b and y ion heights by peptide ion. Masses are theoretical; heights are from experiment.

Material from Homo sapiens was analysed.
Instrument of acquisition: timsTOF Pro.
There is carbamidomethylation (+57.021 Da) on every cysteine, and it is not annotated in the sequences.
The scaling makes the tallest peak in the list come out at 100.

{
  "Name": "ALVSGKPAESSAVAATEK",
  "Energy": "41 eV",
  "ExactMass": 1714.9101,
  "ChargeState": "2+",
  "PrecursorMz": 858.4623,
  "masses": [276.155, 284.197, 371.229, 377.203, 428.250, 448.240, 519.277, 556.345, 618.346, 724.435, 853.478, 863.447, 992.490, 1027.542, 1098.579, 1160.579, 1197.647, 1345.696],
  "heights": [55, 85, 47, 62, 11, 100, 55, 94, 79, 48, 25, 56, 43, 56, 31, 91, 25, 47],
  "annotation": ["y2", "b3", "b4", "y3", "b5", "y4", "y5", "b6", "y6", "b8", "b9", "y9", "y10", "b11", "b12", "y12", "b13", "y14"]
}

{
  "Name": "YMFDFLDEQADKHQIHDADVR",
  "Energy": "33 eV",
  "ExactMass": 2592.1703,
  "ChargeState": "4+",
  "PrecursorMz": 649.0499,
  "masses": [274.187, 295.111, 460.251, 545.773, 557.206, 575.278, 609.821, 702.853, 712.337, 766.882, 817.359, 825.421, 888.917, 945.459, 953.480, 1018.993, 1076.506],
  "heights": [72, 56, 36, 25, 39, 24, 45, 100, 34, 21, 30, 22, 46, 30, 65, 43, 30],
  "annotation": ["y2", "b2", "y4", "y9^2", "b4", "y5", "y10^2", "y12^2", "y6", "y13^2", "b6", "y7", "y15^2", "y16^2", "y8", "y17^2", "y18^2"]
}

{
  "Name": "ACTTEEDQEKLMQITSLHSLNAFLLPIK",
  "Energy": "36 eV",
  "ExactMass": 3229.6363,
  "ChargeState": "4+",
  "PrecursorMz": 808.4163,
  "masses": [232.075, 333.123, 357.250, 434.170, 470.334, 563.213, 583.418, 596.743, 626.874, 653.285, 683.416, 692.256, 726.932, 777.456, 782.835, 801.523, 807.283, 833.998, 898.027, 915.566, 933.416, 963.548, 1020.090, 1028.650, 1064.384, 1084.137, 1102.004, 1115.682, 1158.546, 1212.688, 1252.741, 1270.201, 1324.620, 1365.825],
  "heights": [59, 12, 92, 52, 28, 11, 44, 33, 51, 11, 53, 58, 40, 93, 57, 26, 12, 74, 38, 25, 55, 100, 11, 30, 11, 55, 43, 11, 28, 48, 64, 62, 12, 60],
  "annotation": ["b2", "b3", "y3", "b4", "y4", "b5", "y5", "b10^2", "y11^2", "b11^2", "y12^2", "b6", "y13^2", "y14^2", "b13^2", "y7", "b7", "y15^2", "y16^2", "y8", "b16^2", "y17^2", "y18^2", "y9", "b9", "y19^2", "b19^2", "y10", "b20^2", "y21^2", "y11", "y22^2", "b23^2", "y12"]
}

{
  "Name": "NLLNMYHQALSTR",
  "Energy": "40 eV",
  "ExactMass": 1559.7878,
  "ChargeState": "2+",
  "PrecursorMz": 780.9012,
  "masses": [228.134, 276.167, 341.218, 363.199, 455.261, 476.283, 547.320, 586.302, 675.378, 749.365, 812.437, 886.424, 975.501, 1014.483, 1085.520, 1106.541, 1220.584, 1333.668],
  "heights": [51, 14, 60, 38, 44, 56, 100, 61, 62, 33, 63, 21, 46, 30, 18, 43, 43, 7],
  "annotation": ["b2", "y2", "b3", "y3", "b4", "y4", "y5", "b5", "y6", "b6", "y7", "b7", "y8", "b8", "b9", "y9", "y10", "y11"]
}

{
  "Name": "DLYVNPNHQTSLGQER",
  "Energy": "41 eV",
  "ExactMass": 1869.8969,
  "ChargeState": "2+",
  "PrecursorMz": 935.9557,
  "masses": [229.118, 392.182, 489.242, 491.250, 602.326, 605.293, 689.358, 702.346, 790.405, 816.389, 918.464, 953.448, 1055.523, 1081.506, 1266.619, 1380.661, 1382.670],
  "heights": [54, 100, 19, 51, 18, 34, 8, 18, 30, 55, 18, 30, 10, 8, 26, 17, 26],
  "annotation": ["b2", "b3", "y4", "b4", "y5", "b5", "y6", "b6", "y7", "b7", "y8", "b8", "y9", "b9", "y11", "y12", "b12"]
}

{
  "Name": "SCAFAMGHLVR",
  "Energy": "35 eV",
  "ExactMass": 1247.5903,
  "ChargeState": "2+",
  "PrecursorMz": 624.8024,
  "masses": [248.070, 274.187, 319.107, 387.271, 466.175, 524.330, 537.213, 581.352, 668.253, 712.392, 725.275, 783.429, 930.498, 975.418, 1001.535],
  "heights": [28, 30, 92, 48, 53, 16, 18, 100, 9, 46, 14, 78, 37, 9, 36],
  "annotation": ["b2", "y2", "b3", "y3", "b4", "y4", "b5", "y5", "b6", "y6", "b7", "y7", "y8", "b9", "y9"]
}

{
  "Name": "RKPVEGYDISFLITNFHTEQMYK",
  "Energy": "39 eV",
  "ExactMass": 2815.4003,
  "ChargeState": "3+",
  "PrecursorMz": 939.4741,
  "masses": [441.217, 468.716, 542.250, 569.275, 646.835, 649.795, 698.318, 703.377, 706.337, 759.919, 799.365, 810.443, 936.424, 936.472, 940.999, 1197.536, 1254.123, 1292.663, 1298.583],
  "heights": [54, 94, 31, 74, 100, 56, 81, 45, 13, 87, 62, 63, 81, 26, 13, 15, 60, 13, 12],
  "annotation": ["y3", "y7^2", "y8^2", "y4", "b11^2", "y10^2", "y5", "b12^2", "y11^2", "b13^2", "y6", "b14^2", "y7", "y15^2", "b16^2", "y9", "b21^2", "b11", "y10"]
}

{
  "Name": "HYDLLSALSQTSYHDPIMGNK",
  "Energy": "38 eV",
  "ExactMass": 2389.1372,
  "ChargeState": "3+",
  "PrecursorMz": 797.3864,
  "masses": [301.130, 318.177, 330.181, 416.156, 449.218, 456.224, 529.241, 581.271, 631.795, 642.325, 659.354, 695.825, 729.357, 774.381, 795.883, 800.394, 874.917, 913.478, 914.929, 971.471, 988.001, 1000.510, 1045.515, 1065.502, 1127.046, 1262.583],
  "heights": [20, 50, 29, 38, 39, 53, 65, 43, 81, 37, 50, 45, 74, 58, 85, 49, 53, 10, 31, 55, 23, 47, 24, 12, 12, 100],
  "annotation": ["b2", "y3", "y6^2", "b3", "y4", "y8^2", "b4", "y10^2", "y11^2", "b5", "y6", "y12^2", "b6", "y7", "y14^2", "b7", "y16^2", "b8", "b16^2", "b17^2", "y18^2", "b9", "y19^2", "b19^2", "y20^2", "y11"]
}

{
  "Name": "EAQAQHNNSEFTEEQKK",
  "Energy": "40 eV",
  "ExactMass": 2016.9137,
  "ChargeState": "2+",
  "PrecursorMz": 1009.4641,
  "masses": [329.146, 400.183, 403.266, 528.241, 532.309, 661.352, 665.300, 779.343, 1125.542, 1239.585],
  "heights": [71, 52, 70, 97, 100, 33, 36, 84, 75, 19],
  "annotation": ["b3", "b4", "y3", "b5", "y4", "y5", "b6", "b7", "y9", "y10"]
}

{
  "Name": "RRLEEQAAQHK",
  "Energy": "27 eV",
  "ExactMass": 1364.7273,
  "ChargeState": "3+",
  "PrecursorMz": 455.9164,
  "masses": [284.172, 313.210, 342.693, 406.722, 412.230, 426.294, 442.241, 477.759, 483.267, 527.270, 541.789, 554.305, 555.336, 610.318, 682.363, 684.379, 811.406, 812.437, 883.474, 954.512, 1082.570],
  "heights": [12, 18, 16, 34, 10, 15, 45, 51, 16, 7, 100, 14, 15, 11, 10, 17, 7, 10, 9, 21, 13],
  "annotation": ["y2", "b2", "b5^2", "b6^2", "y3", "b3", "b7^2", "b8^2", "y4", "y9^2", "b9^2", "y5", "b4", "b10^2", "y6", "b5", "y7", "b6", "b7", "b8", "b9"]
}

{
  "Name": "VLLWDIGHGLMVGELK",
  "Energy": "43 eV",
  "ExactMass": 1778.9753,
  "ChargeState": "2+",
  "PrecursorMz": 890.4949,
  "masses": [260.197, 326.244, 545.329, 627.350, 797.456, 846.475, 934.515, 1040.556, 1454.746],
  "heights": [61, 55, 100, 36, 16, 48, 64, 30, 16],
  "annotation": ["y2", "b3", "y5", "b5", "b7", "y8", "b8", "y10", "y13"]
}

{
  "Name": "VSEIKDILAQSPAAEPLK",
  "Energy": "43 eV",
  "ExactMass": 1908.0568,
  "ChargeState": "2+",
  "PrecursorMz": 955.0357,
  "masses": [316.150, 357.250, 486.292, 557.329, 672.356, 725.419, 785.440, 812.451, 898.524, 940.510, 969.562, 1011.547, 1097.620, 1237.715],
  "heights": [35, 100, 53, 27, 92, 15, 52, 60, 42, 94, 52, 78, 11, 42],
  "annotation": ["b3", "y3", "y4", "y5", "b6", "y7", "b7", "y8", "b8", "y9", "b9", "y10", "b10", "y12"]
}

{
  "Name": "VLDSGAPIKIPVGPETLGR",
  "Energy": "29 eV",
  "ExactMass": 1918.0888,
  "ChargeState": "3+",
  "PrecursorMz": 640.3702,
  "masses": [213.160, 328.187, 336.687, 345.224, 365.198, 415.219, 446.272, 463.259, 497.800, 519.801, 543.277, 546.327, 575.315, 583.848, 624.372, 640.330, 672.367, 688.917, 724.435, 729.389, 752.946, 753.414, 796.462, 828.457, 853.975, 881.509, 910.517, 925.510, 994.593, 1038.594, 1166.689, 1247.736],
  "heights": [7, 18, 62, 7, 86, 29, 82, 31, 26, 38, 54, 8, 68, 32, 51, 18, 53, 57, 18, 40, 57, 29, 36, 49, 100, 25, 36, 57, 47, 8, 25, 15],
  "annotation": ["b2", "b3", "y6^2", "y3", "y7^2", "b4", "y4", "y9^2", "b10^2", "y10^2", "b6", "b11^2", "y5", "y11^2", "b13^2", "b7", "y6", "y13^2", "y14^2", "y7", "y15^2", "b8", "y16^2", "y8", "y17^2", "b9", "y18^2", "y9", "b10", "y10", "y11", "b13"]
}